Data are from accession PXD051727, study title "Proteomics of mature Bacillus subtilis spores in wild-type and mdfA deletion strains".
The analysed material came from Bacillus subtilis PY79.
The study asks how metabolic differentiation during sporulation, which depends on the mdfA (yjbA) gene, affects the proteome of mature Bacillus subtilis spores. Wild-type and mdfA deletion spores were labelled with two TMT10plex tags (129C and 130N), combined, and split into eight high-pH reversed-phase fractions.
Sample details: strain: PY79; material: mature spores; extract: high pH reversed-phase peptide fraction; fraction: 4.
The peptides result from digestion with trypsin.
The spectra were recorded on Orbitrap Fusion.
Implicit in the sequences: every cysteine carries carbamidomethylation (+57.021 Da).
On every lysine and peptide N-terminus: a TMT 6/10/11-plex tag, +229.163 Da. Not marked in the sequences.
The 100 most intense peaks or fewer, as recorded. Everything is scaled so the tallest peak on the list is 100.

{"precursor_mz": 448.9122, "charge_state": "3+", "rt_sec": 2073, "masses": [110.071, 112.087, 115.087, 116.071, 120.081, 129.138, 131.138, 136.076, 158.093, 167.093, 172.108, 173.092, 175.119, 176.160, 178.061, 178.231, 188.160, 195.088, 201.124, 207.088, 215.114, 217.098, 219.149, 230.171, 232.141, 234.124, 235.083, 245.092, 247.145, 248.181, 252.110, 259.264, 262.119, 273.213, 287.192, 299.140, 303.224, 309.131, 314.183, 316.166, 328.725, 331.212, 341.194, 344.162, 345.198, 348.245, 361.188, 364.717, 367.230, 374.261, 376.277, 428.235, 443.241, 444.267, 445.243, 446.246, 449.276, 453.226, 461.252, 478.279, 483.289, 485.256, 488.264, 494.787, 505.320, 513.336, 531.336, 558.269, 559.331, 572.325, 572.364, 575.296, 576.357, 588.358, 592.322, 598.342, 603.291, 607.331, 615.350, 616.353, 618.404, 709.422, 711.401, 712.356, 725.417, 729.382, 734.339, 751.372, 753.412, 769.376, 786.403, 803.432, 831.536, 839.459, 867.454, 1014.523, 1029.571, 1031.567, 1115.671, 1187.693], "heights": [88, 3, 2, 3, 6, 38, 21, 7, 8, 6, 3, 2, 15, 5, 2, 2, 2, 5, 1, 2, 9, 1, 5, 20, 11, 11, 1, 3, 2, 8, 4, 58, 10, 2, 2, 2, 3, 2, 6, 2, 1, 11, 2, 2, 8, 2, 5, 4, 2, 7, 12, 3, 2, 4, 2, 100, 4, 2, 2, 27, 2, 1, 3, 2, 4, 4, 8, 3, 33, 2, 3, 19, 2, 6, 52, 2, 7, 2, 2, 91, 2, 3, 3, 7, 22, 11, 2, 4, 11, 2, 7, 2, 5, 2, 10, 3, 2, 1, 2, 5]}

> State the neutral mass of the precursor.
(m/z − 1.00728) × 3 = 1343.715 Da.

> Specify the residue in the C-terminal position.
The residue is arginine (R).

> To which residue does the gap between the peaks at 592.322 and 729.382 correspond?
The peaks are 137.060 apart, matching histidine (H) with residue mass 137.059.

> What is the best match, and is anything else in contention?
TDLGHNFVGR
Est. probability: 0.98

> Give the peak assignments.
- Imm-H, 110.07
- Imm-R-NH3, 112.09
- Imm-F, 120.08
- tag reporter, 129.14
- tag reporter, 131.14
- y(1)-NH3, 158.09
- GH-CO internal, 167.09
- y(1), 175.12
- GH internal, 195.09
- y(2)-NH3, 215.11
- FV-CO internal, 219.15
- tag ion, 230.17
- y(2), 232.14
- NF-CO internal, 234.12
- FV internal, 247.15
- HN internal, 252.11
- NF internal, 262.12
- a(1), 303.22
- GHN internal, 309.13
- y(3)-NH3, 314.18
- y(3), 331.21
- NFV internal, 361.19
- b(2)-H2O, 428.24
- prec-NH3+++, 443.24
- b(2), 446.25
- y(4)-NH3, 461.25
- y(4), 478.28
- a(3), 531.34
- b(3), 559.33
- y(5)-NH3, 575.30
- a(4), 588.36
- y(5), 592.32
- b(4)-H2O, 598.34
- b(4), 616.35
- y(6)-NH3, 712.36
- a(5), 725.42
- y(6), 729.38
- b(5), 753.41
- y(7)-NH3, 769.38
- y(7), 786.40
- a(6), 839.46
- b(6), 867.45
- b(7), 1014.52

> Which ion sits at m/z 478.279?
Peak at m/z 478.279, assigned y(4): the last 4 residues (FVGR), charge 1+.